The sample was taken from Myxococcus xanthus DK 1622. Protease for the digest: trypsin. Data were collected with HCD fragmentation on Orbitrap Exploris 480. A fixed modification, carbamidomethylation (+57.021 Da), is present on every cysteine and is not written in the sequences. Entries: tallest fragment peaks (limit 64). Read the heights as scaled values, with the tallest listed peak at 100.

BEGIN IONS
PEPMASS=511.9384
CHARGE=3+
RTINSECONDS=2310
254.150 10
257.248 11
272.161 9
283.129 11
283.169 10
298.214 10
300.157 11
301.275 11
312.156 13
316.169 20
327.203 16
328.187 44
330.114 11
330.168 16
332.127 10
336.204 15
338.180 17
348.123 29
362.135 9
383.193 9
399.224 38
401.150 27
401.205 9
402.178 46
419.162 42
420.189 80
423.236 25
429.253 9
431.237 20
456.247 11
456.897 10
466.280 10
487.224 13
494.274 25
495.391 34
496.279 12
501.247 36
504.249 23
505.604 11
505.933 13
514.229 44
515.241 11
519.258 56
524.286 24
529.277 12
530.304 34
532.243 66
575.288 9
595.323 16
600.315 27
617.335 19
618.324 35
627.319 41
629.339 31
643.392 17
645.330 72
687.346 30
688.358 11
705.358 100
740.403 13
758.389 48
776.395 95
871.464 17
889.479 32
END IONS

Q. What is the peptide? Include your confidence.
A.
1. LSEMALLASVVHTY - 0.99

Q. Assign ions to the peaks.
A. int(LAS-H2O) at 254.150; int(LAS) at 272.161; y2 at 283.129; int(ALL) at 298.214; b3-H2O at 312.156; int(MAL) at 316.169; int(SEM-H2O) at 330.114; b3 at 330.168; int(EMA) at 332.127; int(VVH) at 336.204; int(SEM) at 348.123; y3-H2O at 402.178; int(SEMA) at 419.162; y3 at 420.189; int(SVVH) at 423.236; int(MALL) at 429.253; y4-H2O at 501.247; a5 at 504.249; prec-H2O^3+ at 505.933; b5-H2O at 514.229; y4 at 519.258; b5 at 532.243; y5-H2O at 600.315; b12-H2O^2+ at 617.335; y5 at 618.324; b6-H2O at 627.319; b6 at 645.330; y6-H2O at 687.346; y6 at 705.358; b7-H2O at 740.403; y7-H2O at 758.389; y7 at 776.395; y8-H2O at 871.464; y8 at 889.479